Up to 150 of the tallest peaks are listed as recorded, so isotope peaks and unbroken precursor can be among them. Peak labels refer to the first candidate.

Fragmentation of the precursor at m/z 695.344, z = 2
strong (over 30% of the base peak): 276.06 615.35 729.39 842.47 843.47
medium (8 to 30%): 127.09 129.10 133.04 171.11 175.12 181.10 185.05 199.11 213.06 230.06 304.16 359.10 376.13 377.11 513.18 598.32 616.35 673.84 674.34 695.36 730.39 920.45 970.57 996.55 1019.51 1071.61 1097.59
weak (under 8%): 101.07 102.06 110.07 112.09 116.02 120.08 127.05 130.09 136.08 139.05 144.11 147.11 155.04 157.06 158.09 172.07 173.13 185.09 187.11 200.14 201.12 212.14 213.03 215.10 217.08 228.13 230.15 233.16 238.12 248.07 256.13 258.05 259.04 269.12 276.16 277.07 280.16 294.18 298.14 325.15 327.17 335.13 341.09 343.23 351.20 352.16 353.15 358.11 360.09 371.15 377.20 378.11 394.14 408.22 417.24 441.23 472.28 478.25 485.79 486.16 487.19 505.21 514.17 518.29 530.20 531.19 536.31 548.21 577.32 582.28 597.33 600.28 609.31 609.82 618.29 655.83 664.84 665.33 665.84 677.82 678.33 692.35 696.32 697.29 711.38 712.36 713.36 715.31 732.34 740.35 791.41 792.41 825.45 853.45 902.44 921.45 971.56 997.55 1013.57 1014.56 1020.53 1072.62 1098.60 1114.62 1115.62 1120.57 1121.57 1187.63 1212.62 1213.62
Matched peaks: 102.06 imm(E), 112.09 imm(R-NH3), 133.04 a1, 158.09 y1-NH3, 171.11 int. PT-CO, 175.12 y1, 181.10 int. PT-H2O, 199.11 int. PT, 200.14 int. LN-CO, 217.08 int. DT, 228.13 int. LN, 248.07 a2, 258.05 b2-H2O, 276.06 b2, 277.07 b2+i, 304.16 y2, 359.10 b3-H2O, 377.11 b3, 378.11 b3+i, 417.24 y3, 441.23 int. PTIE, 518.29 y4, 530.20 b4-H2O, 531.19 b4-NH3, 548.21 b4, 597.33 y5-H2O, 598.32 y5-NH3, 615.35 y5, 616.35 y5+i, 711.38 y6-H2O, 712.36 y6-NH3, 729.39 y6, 730.39 y6+i, 842.47 y7, 843.47 y7+i, 996.55 y8-NH3, 1013.57 y8, 1097.59 y9-NH3, 1098.60 y9-NH3+i, 1114.62 y9, 1115.62 y9+i, 1212.62 y10-NH3, 1213.62 y10-NH3+i
Matches:
#1 C[Carbamidomethyl]DTK[Carbamyl]LNPTIER, probability 90%
Mods: carbamidomethylation on C1 and carbamylation on K4 | Molecular formula: C56H96N18O21S | Monoisotopic mass: 1388.6718 Da | Explained intensity: 60% | Backbone bonds with an ion: 9 of 10 | From protein: Integrin alpha-2 domain-containing protein (DPMN_058602, A0A9D4C2H5) | Protein positions: 483-493 | Protein's organism: Dreissena polymorpha | Neutral mass: 1388.673 Da | Stretches of unproven order: C1-D2

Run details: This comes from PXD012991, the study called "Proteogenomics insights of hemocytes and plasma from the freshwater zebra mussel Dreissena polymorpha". Sample species: Dreissena polymorpha. Proteins were digested with trypsin. The experiment used Q Exactive as its mass spectrometer.